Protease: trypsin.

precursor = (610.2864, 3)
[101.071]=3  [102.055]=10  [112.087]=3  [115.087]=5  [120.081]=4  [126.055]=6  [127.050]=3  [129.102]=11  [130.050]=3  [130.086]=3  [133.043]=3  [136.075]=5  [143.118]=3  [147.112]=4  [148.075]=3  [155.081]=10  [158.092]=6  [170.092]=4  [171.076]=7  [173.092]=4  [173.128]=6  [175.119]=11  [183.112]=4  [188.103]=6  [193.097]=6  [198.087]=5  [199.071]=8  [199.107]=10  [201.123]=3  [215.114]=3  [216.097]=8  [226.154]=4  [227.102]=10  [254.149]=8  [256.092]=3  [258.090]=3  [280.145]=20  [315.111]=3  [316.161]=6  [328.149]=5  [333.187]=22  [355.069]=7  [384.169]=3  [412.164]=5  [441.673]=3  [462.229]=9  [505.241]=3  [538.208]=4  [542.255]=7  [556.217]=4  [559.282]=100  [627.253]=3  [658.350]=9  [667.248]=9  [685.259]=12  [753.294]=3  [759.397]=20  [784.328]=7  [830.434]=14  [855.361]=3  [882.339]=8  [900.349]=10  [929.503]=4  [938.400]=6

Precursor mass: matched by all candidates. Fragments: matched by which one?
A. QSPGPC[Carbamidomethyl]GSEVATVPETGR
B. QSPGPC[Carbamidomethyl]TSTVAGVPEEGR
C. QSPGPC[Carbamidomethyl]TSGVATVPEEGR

Selected: A, QSPGPC[Carbamidomethyl]GSEVATVPETGR.

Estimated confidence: 0.99
Explained peaks: y5 (559.282); y3 (333.187); y5^2 (280.145); y7 (759.397); y8 (830.434); y1 (175.119); E immonium (102.055); internal-PG (155.081); b9 (900.349); internal-PE-28 (199.107); internal-PE (227.102); b7-17 (667.248); y6 (658.350); y4 (462.229); b2-17 (199.071); b9-18 (882.339); b2 (216.097); y5-17 (542.255); a2 (188.103); y3-17 (316.161); internal-TV-28 (173.128); y1-17 (158.092); internal-PGPC[Carbamidomethyl] (412.164); internal-PET (328.149); b2-18 (198.087); internal-TV-18 (183.112); internal-AT (173.092); internal-PGPC[Carbamidomethyl]GS (556.217); y9 (929.503); internal-PC[Carbamidomethyl] (258.090); internal-TV (201.123); a1 (101.071); C(cam) immonium (133.043); R-17 immonium (112.087); y2-17 (215.114); internal-GPC[Carbamidomethyl] (315.111); b6 (627.253); b8-18 (753.294)